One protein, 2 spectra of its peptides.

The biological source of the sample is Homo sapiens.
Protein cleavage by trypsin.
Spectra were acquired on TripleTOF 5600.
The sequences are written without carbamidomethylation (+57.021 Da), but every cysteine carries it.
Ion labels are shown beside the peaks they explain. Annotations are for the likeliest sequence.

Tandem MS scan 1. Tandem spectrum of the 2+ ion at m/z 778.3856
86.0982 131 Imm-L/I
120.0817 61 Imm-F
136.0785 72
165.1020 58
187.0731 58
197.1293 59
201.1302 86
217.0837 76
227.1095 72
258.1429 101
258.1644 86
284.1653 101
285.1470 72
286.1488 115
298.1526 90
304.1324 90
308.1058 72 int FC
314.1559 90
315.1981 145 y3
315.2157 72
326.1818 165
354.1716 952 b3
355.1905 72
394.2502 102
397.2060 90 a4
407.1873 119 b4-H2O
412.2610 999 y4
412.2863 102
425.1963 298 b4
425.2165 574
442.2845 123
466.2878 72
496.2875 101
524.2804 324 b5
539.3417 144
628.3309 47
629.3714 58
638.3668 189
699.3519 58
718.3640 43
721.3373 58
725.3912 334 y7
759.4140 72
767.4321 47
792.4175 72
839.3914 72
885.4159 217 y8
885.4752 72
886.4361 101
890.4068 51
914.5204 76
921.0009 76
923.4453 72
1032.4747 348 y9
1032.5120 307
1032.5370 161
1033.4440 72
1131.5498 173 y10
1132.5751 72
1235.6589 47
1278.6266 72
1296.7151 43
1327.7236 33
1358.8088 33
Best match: [-17.0265]-QELAVFCSPEPPAK
Probability correct: 99%

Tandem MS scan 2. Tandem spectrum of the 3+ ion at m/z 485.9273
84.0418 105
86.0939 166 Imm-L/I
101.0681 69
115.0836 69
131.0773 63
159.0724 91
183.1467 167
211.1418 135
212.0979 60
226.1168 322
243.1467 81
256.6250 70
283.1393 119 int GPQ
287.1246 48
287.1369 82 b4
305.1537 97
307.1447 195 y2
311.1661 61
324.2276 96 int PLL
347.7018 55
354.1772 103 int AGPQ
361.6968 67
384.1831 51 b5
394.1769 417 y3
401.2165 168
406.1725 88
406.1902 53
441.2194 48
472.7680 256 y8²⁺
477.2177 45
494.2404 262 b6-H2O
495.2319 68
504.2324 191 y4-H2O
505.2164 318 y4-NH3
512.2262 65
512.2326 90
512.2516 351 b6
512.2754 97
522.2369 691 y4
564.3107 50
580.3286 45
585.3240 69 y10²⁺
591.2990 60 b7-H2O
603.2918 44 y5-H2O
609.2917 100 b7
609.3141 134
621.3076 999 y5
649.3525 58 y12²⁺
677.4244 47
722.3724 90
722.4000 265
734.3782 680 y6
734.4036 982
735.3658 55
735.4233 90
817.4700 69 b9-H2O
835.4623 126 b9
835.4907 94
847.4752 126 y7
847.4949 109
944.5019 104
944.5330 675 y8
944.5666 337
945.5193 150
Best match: ASAGPQPLLVQSCK
Probability correct: 99%

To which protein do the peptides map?
Talin-1 (TLN1, Q9Y490).